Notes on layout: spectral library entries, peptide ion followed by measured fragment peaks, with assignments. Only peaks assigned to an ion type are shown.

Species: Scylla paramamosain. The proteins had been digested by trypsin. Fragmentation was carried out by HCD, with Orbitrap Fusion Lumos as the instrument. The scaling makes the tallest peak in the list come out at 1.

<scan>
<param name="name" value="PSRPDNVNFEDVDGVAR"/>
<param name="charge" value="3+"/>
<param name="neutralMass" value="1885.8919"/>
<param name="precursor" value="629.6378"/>
<msms>
<Peak mz="402.246" intensity="1.00" annotation="y(4)"/>
<Peak mz="667.315" intensity="0.91" annotation="b(6)"/>
<Peak mz="120.081" intensity="0.55" annotation="immonium F"/>
<Peak mz="731.368" intensity="0.52" annotation="y(7)"/>
<Peak mz="553.273" intensity="0.44" annotation="b(5)"/>
<Peak mz="616.341" intensity="0.41" annotation="y(6)"/>
<Peak mz="517.273" intensity="0.40" annotation="y(5)"/>
<Peak mz="880.427" intensity="0.40" annotation="b(8)"/>
<Peak mz="175.119" intensity="0.32" annotation="y(1)"/>
<Peak mz="738.389" intensity="0.29" annotation="a(7)"/>
<Peak mz="860.410" intensity="0.28" annotation="y(8)"/>
<Peak mz="766.385" intensity="0.22" annotation="b(7)"/>
<Peak mz="334.161" intensity="0.17" annotation="b(6)(2+)"/>
<Peak mz="341.194" intensity="0.17" annotation="b(3)"/>
<Peak mz="1007.479" intensity="0.17" annotation="y(9)"/>
<Peak mz="229.130" intensity="0.15" annotation="y(2)-NH3"/>
<Peak mz="277.140" intensity="0.11" annotation="b(5)(2+)"/>
<Peak mz="842.400" intensity="0.11" annotation="y(8)-H2O"/>
<Peak mz="852.431" intensity="0.10" annotation="a(8)"/>
<Peak mz="272.124" intensity="0.10" annotation="int VDG"/>
<Peak mz="1121.521" intensity="0.09" annotation="y(10)"/>
<Peak mz="246.156" intensity="0.09" annotation="y(2)"/>
<Peak mz="440.717" intensity="0.08" annotation="b(8)(2+)"/>
<Peak mz="650.288" intensity="0.08" annotation="b(6)-NH3"/>
<Peak mz="158.092" intensity="0.07" annotation="y(1)-NH3"/>
<Peak mz="639.320" intensity="0.07" annotation="a(6)"/>
<Peak mz="383.696" intensity="0.06" annotation="b(7)(2+)"/>
<Peak mz="387.151" intensity="0.06" annotation="int DVDG"/>
<Peak mz="327.130" intensity="0.06" annotation="int PDN"/>
<Peak mz="863.401" intensity="0.05" annotation="b(8)-NH3"/>
<Peak mz="570.263" intensity="0.05" annotation="b(10)-NH3(2+)"/>
</msms>
</scan>
Confidence: 0.99

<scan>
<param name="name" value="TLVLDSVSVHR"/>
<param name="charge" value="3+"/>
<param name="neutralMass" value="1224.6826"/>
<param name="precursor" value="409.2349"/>
<msms>
<Peak mz="187.144" intensity="1.00" annotation="a(2)"/>
<Peak mz="215.139" intensity="0.40" annotation="b(2)"/>
<Peak mz="498.278" intensity="0.35" annotation="y(4)"/>
<Peak mz="799.405" intensity="0.33" annotation="y(7)"/>
<Peak mz="175.119" intensity="0.32" annotation="y(1)"/>
<Peak mz="684.378" intensity="0.28" annotation="y(6)"/>
<Peak mz="185.165" intensity="0.27" annotation="int LV-CO"/>
<Peak mz="110.071" intensity="0.22" annotation="immonium H"/>
<Peak mz="295.151" intensity="0.12" annotation="y(2)-NH3"/>
<Peak mz="229.118" intensity="0.11" annotation="int LD"/>
<Peak mz="201.123" intensity="0.10" annotation="int LD-CO"/>
<Peak mz="312.177" intensity="0.10" annotation="y(2)"/>
<Peak mz="912.489" intensity="0.10" annotation="y(8)"/>
<Peak mz="597.346" intensity="0.08" annotation="y(5)"/>
<Peak mz="197.128" intensity="0.08" annotation="b(2)-H2O"/>
<Peak mz="213.160" intensity="0.07" annotation="int LV"/>
</msms>
</scan>
Confidence: 0.99